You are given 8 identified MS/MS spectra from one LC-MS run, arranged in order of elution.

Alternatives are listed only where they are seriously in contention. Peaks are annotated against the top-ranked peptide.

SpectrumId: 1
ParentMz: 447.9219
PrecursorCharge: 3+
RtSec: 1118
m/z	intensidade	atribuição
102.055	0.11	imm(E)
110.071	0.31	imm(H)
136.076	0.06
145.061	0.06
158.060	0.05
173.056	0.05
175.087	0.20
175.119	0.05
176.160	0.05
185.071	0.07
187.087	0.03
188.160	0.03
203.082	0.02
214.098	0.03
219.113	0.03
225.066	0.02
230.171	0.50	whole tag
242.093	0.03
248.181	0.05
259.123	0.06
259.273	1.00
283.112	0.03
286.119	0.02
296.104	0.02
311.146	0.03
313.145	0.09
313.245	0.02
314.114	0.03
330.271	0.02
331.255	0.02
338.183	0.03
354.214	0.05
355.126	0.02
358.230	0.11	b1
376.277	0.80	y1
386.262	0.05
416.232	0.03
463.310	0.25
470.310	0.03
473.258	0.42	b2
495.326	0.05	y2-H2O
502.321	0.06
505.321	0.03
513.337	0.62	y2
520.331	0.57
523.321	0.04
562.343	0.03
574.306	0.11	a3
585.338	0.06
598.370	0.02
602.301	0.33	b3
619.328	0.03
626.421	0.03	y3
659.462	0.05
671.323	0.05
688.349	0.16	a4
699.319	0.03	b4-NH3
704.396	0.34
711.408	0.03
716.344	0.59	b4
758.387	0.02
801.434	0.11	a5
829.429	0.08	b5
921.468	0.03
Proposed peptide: [+229.1629]-QDENLHK[+229.1629], secure, 99%
PTMs: a TMT 6/10/11-plex tag on the N-terminus and a TMT 6/10/11-plex tag on K7

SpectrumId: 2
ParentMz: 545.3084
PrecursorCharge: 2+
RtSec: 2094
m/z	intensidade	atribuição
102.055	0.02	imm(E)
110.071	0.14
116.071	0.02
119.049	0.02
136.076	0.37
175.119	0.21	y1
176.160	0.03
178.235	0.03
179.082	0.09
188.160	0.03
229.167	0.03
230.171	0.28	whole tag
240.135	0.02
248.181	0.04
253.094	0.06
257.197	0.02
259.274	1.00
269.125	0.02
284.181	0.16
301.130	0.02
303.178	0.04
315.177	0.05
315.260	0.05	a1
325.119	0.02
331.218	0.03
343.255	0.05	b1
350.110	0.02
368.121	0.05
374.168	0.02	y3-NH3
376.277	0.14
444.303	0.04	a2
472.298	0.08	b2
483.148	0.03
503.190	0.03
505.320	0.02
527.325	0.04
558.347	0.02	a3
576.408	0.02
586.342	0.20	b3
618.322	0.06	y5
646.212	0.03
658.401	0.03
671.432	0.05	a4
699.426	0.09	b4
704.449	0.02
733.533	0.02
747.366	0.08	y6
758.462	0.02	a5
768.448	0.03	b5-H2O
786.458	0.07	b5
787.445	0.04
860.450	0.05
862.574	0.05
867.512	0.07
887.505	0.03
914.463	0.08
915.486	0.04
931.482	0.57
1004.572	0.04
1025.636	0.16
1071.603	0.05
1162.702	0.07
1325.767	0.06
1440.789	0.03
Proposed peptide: [+229.1629]-LENLSER, secure, 99%
PTMs: a TMT 6/10/11-plex tag on the N-terminus

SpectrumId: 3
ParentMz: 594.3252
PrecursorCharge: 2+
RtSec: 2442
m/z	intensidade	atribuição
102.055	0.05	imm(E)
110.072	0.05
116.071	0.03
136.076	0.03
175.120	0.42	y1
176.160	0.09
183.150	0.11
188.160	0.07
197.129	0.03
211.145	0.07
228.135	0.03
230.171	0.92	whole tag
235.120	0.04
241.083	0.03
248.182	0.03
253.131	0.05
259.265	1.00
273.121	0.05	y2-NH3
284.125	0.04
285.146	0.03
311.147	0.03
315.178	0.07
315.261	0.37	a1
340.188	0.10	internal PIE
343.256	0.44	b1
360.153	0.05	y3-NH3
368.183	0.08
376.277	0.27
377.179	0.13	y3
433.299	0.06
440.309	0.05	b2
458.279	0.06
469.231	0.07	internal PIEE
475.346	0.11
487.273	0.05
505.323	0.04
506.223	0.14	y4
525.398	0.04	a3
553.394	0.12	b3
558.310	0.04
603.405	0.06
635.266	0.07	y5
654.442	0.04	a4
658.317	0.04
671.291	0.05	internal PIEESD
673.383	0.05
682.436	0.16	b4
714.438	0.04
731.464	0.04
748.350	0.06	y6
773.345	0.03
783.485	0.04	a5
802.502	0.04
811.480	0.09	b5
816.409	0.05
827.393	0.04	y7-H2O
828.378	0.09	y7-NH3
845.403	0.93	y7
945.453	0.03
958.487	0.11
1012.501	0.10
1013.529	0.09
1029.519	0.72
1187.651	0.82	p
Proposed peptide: [+229.1629]-LPIEESDR, secure, 99%
PTMs: a TMT 6/10/11-plex tag on the N-terminus

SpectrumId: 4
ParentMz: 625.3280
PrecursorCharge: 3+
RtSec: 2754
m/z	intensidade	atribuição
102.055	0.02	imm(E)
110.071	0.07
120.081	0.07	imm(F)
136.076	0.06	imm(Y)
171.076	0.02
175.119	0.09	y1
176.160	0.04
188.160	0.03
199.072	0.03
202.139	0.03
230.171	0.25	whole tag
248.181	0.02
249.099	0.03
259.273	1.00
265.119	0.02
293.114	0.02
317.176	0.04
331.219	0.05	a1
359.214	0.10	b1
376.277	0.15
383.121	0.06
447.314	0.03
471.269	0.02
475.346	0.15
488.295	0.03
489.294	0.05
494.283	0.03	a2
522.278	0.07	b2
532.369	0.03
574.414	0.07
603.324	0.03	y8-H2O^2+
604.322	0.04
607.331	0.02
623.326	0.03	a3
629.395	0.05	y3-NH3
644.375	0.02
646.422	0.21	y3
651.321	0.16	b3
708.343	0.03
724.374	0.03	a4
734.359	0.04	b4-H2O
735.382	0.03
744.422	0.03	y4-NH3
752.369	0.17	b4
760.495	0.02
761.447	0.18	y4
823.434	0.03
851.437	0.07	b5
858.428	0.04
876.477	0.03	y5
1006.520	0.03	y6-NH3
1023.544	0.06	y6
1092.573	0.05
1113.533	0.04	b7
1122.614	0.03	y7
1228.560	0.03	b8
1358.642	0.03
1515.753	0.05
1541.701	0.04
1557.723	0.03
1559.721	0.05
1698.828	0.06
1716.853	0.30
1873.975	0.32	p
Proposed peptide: [+229.1629]-EYETVFDDNK[+229.1629]R, secure, 99%
PTMs: a TMT 6/10/11-plex tag on the N-terminus and a TMT 6/10/11-plex tag on K10

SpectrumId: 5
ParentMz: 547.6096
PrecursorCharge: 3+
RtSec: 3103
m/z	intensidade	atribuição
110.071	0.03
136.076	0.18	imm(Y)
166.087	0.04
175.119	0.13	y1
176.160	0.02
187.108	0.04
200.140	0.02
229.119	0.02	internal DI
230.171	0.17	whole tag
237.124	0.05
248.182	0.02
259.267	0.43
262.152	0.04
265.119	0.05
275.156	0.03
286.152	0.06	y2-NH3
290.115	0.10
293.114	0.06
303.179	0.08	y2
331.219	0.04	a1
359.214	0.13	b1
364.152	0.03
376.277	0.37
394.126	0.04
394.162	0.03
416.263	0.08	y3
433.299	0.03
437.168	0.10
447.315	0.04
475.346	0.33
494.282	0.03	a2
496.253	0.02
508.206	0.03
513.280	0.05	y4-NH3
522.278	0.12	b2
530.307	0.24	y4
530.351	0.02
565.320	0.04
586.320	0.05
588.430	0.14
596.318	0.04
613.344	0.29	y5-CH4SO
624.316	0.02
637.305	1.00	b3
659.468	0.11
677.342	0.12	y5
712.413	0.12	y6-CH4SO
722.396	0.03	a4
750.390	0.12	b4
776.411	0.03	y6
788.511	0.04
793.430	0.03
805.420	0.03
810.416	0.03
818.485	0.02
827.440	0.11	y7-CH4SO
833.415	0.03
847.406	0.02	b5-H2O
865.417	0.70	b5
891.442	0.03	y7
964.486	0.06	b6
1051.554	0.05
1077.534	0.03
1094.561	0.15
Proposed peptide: [+229.1629]-EYDIDVM[+15.9949]NLQR, secure, 99%
PTMs: a TMT 6/10/11-plex tag on the N-terminus and oxidation on M7

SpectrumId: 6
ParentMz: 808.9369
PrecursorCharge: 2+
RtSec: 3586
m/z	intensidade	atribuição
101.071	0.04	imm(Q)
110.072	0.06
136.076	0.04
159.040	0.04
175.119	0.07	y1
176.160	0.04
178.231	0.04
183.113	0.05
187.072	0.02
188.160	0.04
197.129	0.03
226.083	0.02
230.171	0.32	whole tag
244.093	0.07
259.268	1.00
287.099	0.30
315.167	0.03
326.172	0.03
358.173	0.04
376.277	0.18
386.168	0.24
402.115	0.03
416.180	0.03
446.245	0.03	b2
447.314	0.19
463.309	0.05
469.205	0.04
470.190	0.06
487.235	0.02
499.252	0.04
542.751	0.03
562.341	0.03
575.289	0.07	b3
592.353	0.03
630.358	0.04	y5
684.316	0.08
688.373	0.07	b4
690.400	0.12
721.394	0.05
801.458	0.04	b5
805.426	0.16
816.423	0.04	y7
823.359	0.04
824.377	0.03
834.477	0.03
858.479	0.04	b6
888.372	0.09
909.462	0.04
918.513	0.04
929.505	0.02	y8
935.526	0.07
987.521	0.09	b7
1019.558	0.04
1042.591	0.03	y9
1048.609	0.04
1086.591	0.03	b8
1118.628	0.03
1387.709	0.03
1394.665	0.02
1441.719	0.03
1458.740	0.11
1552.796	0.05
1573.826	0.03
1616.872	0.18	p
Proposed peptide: [+229.1629]-SEELIGEVVQER, probable, 90%
PTMs: a TMT 6/10/11-plex tag on the N-terminus

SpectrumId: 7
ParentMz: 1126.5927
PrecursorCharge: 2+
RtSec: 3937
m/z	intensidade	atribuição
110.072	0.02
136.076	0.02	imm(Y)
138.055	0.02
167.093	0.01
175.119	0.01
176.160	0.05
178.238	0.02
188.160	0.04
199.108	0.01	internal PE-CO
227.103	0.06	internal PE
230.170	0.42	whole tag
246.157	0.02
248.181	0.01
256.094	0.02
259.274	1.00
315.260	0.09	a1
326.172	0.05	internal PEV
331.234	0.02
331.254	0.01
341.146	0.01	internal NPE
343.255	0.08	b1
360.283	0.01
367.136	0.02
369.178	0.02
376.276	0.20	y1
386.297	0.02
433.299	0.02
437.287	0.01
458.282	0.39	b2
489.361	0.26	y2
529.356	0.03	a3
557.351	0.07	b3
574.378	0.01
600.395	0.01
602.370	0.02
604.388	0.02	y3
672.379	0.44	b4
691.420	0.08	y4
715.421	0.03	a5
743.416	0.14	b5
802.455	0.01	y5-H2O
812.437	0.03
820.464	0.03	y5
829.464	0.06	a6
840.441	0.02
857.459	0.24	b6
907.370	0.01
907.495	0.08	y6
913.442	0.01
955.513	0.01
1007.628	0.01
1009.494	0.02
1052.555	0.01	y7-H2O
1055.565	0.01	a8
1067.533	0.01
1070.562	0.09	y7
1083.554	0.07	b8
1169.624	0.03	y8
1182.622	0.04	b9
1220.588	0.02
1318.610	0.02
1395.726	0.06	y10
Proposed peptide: [+229.1629]-IDVDANPEVYSESDIK[+229.1629], secure, 99%
PTMs: a TMT 6/10/11-plex tag on the N-terminus and a TMT 6/10/11-plex tag on K16

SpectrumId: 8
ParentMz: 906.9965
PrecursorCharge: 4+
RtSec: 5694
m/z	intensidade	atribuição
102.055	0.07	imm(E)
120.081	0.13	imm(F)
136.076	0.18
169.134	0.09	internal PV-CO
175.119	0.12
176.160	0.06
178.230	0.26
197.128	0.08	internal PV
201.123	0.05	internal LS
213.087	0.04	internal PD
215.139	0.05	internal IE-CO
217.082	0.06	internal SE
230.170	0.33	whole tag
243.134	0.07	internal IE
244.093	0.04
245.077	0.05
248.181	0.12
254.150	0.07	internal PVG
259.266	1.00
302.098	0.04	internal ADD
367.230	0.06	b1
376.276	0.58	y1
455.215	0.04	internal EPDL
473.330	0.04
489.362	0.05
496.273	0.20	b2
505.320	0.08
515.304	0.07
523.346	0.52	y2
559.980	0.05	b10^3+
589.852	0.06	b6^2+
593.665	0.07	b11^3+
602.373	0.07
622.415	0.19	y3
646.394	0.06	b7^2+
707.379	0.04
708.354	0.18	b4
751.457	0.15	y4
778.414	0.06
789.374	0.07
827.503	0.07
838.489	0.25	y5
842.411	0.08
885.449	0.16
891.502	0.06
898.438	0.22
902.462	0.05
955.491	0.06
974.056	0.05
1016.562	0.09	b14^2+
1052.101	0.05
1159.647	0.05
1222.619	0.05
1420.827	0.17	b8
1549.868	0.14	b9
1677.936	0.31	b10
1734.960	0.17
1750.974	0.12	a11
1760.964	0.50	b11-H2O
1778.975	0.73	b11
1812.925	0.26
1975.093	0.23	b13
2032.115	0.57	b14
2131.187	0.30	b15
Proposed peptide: [+229.1629]-HEPDLK[+229.1629]IEEQTPVGVLEADDLSEVFK[+229.1629], secure, 99%
PTMs: a TMT 6/10/11-plex tag on the N-terminus, a TMT 6/10/11-plex tag on K6 and a TMT 6/10/11-plex tag on K26

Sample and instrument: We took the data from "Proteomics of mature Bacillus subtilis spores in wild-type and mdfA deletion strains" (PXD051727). Source species: Bacillus subtilis PY79. Experimental condition: strain: PY79; material: mature spores; extract: high pH reversed-phase peptide fraction; fraction: 1. The peptides result from digestion with trypsin. Acquired on Orbitrap Fusion.